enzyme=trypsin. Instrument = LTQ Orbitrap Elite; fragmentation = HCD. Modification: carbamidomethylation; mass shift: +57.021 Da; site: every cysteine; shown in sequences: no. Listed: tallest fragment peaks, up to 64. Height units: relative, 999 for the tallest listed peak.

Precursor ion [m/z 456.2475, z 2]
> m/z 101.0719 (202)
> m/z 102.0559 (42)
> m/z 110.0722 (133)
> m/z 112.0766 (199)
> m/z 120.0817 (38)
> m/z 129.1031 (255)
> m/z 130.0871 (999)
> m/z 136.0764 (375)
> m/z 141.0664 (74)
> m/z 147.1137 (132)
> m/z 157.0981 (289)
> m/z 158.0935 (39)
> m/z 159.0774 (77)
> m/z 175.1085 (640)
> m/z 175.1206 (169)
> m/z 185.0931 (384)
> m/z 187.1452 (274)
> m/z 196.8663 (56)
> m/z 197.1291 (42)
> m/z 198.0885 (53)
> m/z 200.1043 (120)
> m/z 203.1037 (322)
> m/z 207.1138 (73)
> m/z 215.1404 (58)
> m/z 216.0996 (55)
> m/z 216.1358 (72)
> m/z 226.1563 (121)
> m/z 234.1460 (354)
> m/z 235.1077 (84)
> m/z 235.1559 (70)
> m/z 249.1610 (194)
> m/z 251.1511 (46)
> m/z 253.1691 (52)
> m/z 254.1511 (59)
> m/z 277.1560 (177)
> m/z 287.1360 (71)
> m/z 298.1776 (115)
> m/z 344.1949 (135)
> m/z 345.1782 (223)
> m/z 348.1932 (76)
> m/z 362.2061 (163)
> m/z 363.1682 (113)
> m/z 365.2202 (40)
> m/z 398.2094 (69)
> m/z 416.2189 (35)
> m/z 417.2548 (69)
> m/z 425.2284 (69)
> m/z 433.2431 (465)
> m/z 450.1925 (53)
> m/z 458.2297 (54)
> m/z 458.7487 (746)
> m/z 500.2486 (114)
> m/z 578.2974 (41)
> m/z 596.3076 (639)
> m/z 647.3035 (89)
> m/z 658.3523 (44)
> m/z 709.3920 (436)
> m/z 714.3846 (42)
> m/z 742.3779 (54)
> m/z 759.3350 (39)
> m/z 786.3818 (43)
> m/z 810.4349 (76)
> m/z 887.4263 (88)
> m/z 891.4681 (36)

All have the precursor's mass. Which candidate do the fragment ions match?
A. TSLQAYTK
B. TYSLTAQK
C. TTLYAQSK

The answer is TTLYAQSK, option C. The counts of b and y ions that match are 3 for A, 2 for B and 8 for C.

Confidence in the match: 0.99
Marked peaks: y_1-NH3 130.0871, a_2 175.1085, y_5 596.3076, y_4 433.2431, y_6 709.3920, b_2-H2O 185.0931, Y immonium 136.0764, y_2 234.1460, b_2 203.1037, int. TL-CO 187.1452, y_1-H2O 129.1031, y_3-NH3 345.1782, Q immonium 101.0719, int. LY-CO 249.1610, int. LY 277.1560, y_3 362.2061, y_3-H2O 344.1949, y_1 147.1137, int. AQ 200.1043, b_3-H2O 298.1776, int. YAQ 363.1682, int. YA 235.1077, int. LYA 348.1932, y_7 810.4349, int. YA-CO 207.1138, y_2-H2O 216.1358, int. AQS 287.1360, int. TL 215.1404, int. QS 216.0996, int. QS-H2O 198.0885, int. TL-H2O 197.1291, y_5-H2O 578.2974, y_4-NH3 416.2189